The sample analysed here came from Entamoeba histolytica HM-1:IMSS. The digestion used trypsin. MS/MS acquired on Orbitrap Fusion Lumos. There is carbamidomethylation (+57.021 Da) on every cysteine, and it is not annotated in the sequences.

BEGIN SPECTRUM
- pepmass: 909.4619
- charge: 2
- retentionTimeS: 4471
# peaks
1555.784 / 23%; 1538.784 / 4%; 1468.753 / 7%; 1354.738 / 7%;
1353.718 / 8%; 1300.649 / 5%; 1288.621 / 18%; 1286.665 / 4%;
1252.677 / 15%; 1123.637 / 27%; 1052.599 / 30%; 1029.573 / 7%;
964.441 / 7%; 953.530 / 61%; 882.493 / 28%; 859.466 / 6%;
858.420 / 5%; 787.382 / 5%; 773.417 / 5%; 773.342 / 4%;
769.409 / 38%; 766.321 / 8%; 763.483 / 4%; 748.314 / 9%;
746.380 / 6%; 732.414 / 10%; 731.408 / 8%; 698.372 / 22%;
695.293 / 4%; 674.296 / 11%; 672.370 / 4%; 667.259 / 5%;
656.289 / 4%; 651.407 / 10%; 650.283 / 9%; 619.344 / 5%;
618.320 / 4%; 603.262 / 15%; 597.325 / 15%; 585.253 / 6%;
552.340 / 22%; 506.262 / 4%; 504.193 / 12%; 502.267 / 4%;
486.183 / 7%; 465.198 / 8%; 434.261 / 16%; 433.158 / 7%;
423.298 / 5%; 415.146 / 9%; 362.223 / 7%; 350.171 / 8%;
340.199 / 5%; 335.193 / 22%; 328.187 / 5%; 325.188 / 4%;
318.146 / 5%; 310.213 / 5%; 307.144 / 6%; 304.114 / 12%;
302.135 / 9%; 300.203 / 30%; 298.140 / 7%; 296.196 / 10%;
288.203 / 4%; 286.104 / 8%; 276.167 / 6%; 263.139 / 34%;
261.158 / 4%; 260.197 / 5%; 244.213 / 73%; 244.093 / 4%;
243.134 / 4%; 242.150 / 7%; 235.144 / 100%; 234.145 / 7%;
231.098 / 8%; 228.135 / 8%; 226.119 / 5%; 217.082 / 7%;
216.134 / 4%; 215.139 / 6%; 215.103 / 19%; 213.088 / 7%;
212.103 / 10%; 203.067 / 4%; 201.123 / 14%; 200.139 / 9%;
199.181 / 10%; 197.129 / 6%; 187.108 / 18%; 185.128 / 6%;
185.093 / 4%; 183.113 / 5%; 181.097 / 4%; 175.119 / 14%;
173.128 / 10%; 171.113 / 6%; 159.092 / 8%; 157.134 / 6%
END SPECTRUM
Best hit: YVSDTEAVAIATYVTSK (almost certain, 99%)
Modified residues: none
Error: -0.1 ppm
Matched intensity: 54%
Backbone bonds with an ion: 14 of 16
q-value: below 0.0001
Source protein: Phospholipase B-like (EHI_118820, C4LYN0)
Position in protein: 33-49
Protein's organism: Entamoeba histolytica
Order taken from the database: Y1-V2, S16-K17
Peak labels: {"157.134": "AI-CO internal", "171.113": "AV internal", "173.128": "VT-CO internal", "183.113": "VT-H2O internal", "185.128": "AI internal", "187.108": "VS internal", "201.123": "VT internal", "203.067": "SD internal", "213.088": "TE-H2O internal", "216.134": "y2-H2O", "217.082": "DT internal", "231.098": "TE internal", "234.145": "y2", "235.144": "a2", "242.150": "AVA internal", "263.139": "b2", "286.104": "SDT-H2O internal", "302.135": "VSD internal", "304.114": "SDT internal", "335.193": "y3", "350.171": "b3", "433.158": "SDTE internal", "434.261": "y4", "465.198": "b4", "597.325": "y5", "695.293": "b6", "698.372": "y6", "748.314": "b7-H2O", "766.321": "b7", "769.409": "y7", "882.493": "y8", "953.530": "y9", "1052.599": "y10", "1123.637": "y11", "1252.677": "y12", "1353.718": "y13", "1468.753": "y14", "1555.784": "y15"}
Apparently also in the isolation window: DVLSDPNLSNILDDCK [z=2] - b2 215.103, y2 307.144, b3 328.187, y5 650.283, y8 964.441, y11 1288.621